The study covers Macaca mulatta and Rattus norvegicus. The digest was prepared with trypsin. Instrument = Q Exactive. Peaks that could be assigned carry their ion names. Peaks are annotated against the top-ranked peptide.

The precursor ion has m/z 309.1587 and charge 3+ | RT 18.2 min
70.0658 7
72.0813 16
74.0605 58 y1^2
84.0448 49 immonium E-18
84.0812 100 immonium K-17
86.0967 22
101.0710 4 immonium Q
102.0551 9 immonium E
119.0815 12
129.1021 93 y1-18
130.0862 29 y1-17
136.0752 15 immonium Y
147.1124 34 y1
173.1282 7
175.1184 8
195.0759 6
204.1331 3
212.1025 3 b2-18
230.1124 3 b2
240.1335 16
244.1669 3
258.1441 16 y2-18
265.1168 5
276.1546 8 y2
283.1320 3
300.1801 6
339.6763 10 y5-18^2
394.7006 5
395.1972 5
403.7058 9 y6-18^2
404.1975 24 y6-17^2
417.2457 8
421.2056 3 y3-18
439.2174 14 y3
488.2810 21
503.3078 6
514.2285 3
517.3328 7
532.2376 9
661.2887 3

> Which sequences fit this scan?
TQEKYEK
Reliability: 95%

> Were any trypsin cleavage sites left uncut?
1, after K4.

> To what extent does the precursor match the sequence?
The mass error is -1.1 ppm, as the calculated m/z is 309.1590.

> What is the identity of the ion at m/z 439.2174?
At m/z 439.2174: y3, corresponding to the last 3 residues (YEK), charge 1+.

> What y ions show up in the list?
y1, y2 and y3.